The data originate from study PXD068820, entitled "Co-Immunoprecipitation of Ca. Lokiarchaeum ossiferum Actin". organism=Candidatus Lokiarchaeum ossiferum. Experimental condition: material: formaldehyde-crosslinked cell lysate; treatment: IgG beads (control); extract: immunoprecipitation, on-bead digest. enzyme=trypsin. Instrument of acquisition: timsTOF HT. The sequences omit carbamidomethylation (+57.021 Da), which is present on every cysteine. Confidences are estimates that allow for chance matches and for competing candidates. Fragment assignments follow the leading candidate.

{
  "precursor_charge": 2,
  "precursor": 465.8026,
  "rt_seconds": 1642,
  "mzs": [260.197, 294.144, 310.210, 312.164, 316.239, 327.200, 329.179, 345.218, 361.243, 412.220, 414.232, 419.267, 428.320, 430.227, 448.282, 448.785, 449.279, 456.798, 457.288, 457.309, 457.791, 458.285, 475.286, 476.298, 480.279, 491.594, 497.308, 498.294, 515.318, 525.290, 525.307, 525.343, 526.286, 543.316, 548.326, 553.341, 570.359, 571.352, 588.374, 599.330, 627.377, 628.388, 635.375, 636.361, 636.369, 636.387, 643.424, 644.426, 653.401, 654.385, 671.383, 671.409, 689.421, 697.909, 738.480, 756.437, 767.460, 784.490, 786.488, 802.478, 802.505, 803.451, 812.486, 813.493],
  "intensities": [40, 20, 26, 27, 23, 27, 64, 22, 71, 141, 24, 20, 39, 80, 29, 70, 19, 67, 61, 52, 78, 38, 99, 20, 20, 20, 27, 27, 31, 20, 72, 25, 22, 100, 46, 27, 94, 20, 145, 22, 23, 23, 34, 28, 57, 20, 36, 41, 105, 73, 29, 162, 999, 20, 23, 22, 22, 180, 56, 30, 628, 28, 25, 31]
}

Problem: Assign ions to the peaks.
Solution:
260.197  y2 +LK
361.243  y3 +T
475.286  y4 +N
588.374  y5 +I
689.421  y6 +T
345.218  y6^2
802.505  y7 +L
570.359  b5
671.409  b6 +T
784.490  b7 +L
571.352  y5-NH3
553.341  b5-NH3
653.401  b6-H2O
654.385  b6-NH3
327.200  b6-H2O^2
767.460  b7-NH3
456.798  prec-H2O^2
457.288  prec-NH3^2
430.227  internal TINT

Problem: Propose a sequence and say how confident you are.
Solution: KLTINTLK
Certainty: 99%

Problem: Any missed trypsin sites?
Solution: Missed cleavage count: 1; located after K1.

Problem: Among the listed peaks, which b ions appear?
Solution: b5, b6 and b7.